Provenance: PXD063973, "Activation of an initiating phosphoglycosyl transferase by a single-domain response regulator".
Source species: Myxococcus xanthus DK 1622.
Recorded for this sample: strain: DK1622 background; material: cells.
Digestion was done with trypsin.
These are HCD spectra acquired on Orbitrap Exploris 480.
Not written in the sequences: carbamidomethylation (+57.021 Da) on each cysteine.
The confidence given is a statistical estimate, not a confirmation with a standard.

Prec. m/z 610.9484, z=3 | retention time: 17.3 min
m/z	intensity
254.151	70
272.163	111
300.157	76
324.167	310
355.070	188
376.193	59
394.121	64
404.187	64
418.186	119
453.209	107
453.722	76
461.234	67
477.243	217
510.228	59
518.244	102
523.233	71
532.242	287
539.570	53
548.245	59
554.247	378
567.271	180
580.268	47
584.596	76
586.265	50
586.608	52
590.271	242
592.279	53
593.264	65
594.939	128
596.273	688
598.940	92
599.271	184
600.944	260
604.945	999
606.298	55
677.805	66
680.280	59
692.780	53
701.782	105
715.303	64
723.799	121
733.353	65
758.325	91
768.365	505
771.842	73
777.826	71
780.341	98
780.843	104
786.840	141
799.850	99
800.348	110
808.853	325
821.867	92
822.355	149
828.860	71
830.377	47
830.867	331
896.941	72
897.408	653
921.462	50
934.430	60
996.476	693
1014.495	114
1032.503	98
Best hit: no peptide assigned